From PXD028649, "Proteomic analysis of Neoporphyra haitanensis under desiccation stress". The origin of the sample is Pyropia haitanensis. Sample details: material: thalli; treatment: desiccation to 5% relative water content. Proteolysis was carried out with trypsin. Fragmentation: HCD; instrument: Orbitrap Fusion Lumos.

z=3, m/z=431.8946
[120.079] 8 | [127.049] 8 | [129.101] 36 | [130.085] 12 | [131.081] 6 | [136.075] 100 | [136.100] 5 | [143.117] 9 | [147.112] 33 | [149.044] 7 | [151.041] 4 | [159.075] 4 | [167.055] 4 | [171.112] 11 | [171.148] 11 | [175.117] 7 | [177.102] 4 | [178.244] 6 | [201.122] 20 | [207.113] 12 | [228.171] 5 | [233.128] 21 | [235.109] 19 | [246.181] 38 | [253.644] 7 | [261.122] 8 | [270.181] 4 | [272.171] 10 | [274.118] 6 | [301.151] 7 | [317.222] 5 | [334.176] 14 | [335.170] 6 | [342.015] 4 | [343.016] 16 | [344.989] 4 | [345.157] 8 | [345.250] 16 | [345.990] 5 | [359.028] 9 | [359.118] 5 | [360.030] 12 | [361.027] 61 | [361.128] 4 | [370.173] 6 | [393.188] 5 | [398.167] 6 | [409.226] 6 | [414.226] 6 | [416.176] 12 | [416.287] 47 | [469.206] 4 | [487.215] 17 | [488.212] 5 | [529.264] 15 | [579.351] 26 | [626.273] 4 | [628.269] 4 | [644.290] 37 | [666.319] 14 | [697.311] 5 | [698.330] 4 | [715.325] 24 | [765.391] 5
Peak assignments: 147.112: y1, 246.181: y2, 345.250: y3, 416.287: y4, 579.351: y5, 529.264: b5, 644.290: b6, 715.325: b7, 129.101: y1-H2O, 130.085: y1-NH3, 228.171: y2-H2O, 626.273: b6-H2O, 697.311: b7-H2O, 201.122: a2, 143.117: AV-CO internal, 171.112: AV internal, 207.113: AY-CO internal, 235.109: AY internal, 270.181: AVV internal, 301.151: KGD internal, 334.176: YAV internal, 359.118: GDDA internal, 416.176: KGDD internal, 136.075: immonium Y
Peptide: DLKGDDAYAVVK
Assignment confidence: 99%
Chemical formula: C57H92N14O20 | Monoisotopic mass: 1292.6612 Da | Intensity explained: 60% | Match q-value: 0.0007 | Precursor neutral mass: 1292.662 Da | Residues whose order the peaks leave open: D1-D5